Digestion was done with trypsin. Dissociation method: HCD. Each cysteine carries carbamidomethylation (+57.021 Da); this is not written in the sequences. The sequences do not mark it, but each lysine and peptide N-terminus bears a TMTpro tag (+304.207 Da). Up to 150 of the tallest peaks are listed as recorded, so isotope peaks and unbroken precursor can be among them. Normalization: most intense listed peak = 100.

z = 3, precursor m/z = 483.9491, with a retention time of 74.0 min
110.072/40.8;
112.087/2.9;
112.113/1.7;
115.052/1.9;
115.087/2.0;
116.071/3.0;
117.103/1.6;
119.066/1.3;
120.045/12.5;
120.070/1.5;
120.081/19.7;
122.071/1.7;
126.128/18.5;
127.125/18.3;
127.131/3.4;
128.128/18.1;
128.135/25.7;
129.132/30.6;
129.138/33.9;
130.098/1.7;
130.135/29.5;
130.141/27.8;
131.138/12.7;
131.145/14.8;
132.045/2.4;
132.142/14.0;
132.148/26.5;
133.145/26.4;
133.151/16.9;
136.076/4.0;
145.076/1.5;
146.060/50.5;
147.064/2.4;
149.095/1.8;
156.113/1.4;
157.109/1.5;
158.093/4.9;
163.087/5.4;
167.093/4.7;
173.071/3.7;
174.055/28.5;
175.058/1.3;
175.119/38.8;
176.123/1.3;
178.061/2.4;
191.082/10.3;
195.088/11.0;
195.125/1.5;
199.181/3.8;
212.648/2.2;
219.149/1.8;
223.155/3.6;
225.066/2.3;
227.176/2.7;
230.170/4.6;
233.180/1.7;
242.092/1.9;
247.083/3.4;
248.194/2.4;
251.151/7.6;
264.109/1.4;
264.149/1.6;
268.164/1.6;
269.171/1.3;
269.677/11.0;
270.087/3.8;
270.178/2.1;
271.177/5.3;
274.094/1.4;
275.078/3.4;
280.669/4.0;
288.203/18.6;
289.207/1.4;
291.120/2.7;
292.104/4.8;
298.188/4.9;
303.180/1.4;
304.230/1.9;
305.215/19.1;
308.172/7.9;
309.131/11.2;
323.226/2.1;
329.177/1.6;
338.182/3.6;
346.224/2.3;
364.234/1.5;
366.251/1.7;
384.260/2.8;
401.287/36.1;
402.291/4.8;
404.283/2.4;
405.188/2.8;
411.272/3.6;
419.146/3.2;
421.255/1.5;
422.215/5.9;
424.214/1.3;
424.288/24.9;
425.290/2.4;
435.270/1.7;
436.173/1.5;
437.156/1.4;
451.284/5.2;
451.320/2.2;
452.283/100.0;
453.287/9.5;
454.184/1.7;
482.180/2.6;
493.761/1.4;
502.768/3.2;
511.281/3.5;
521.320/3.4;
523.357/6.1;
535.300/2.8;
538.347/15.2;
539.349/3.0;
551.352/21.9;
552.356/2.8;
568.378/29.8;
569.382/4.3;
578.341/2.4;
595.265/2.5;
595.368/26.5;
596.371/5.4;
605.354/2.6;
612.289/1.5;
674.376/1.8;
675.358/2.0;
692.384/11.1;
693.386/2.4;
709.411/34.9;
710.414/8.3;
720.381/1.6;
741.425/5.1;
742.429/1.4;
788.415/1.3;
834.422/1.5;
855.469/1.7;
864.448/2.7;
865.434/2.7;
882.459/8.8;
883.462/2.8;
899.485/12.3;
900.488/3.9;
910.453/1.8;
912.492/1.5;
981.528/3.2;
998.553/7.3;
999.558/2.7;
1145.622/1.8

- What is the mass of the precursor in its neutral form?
  The value is 1448.825 Da, the product of (m/z − 1.00728) and 3.

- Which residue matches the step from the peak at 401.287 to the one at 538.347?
  Delta = 137.060; match: histidine (H) (residue mass 137.059).

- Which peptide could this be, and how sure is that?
  FVW[Trp->Kynurenin]NGHLLR - 0.90

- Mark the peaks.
  452.283 -> b1; 110.072 -> immonium H; 175.119 -> y1; 401.287 -> y3; 709.411 -> y6; 129.138 -> tag reporter; 129.132 -> tag reporter; 130.135 -> tag reporter; 130.141 -> tag reporter; 132.148 -> tag reporter; 595.368 -> y5; 133.145 -> tag reporter; 128.135 -> tag reporter; 424.288 -> a1; 551.352 -> b2; 120.081 -> immonium F; 305.215 -> cleaved tag; 288.203 -> y2; 126.128 -> tag reporter; 127.125 -> tag reporter; 128.128 -> tag reporter; 133.151 -> tag reporter; 538.347 -> y4; 131.145 -> tag reporter; 132.142 -> tag reporter; 131.138 -> tag reporter; 899.485 -> y7; 309.131 -> int. NGH; 692.384 -> y6-17; 195.088 -> int. GH; 269.677 -> y4^2; 453.287 -> b1 iso1; 882.459 -> y7-17; 710.414 -> y6 iso1; 308.172 -> int. GHL; 251.151 -> int. HL; 998.553 -> y8; 523.357 -> a2; 422.215 -> int. NGHL; 596.371 -> y5 iso1; 271.177 -> y2-17; 741.425 -> b3; 298.188 -> y5^2; 158.093 -> y1-17; 402.291 -> y3 iso1; 167.093 -> int. GH-28; 900.488 -> y7 iso1; 199.181 -> int. LL-28; 223.155 -> int. HL-28; 127.131 -> tag reporter; 521.320 -> y4-17; 981.528 -> y8-17; 539.349 -> y4 iso1; 112.087 -> immonium R-17; 883.462 -> y7-17 iso1; 552.356 -> b2 iso1; 384.260 -> y3-17; 227.176 -> int. LL; 999.558 -> y8 iso1; 693.386 -> y6-17 iso1; 578.341 -> y5-17; 425.290 -> a1 iso1; 270.178 -> y4^2 iso1; 855.469 -> b4; 421.255 -> int. GHLL; 912.492 -> b5; 364.234 -> int. HLL; 157.109 -> y1-18; 742.429 -> b3 iso1; 289.207 -> y2 iso1; 176.123 -> y1 iso1

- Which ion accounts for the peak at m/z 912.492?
  Assignment for m/z 912.492: b5, i.e. the first 5 residues (FVWNG), charge 1+.

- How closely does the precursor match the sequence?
  Calculated m/z: 483.9477; error: +2.9 ppm.

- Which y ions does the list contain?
  y1, y2, y3, y4, y5, y6, y7 and y8.

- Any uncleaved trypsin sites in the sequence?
  No missed sites.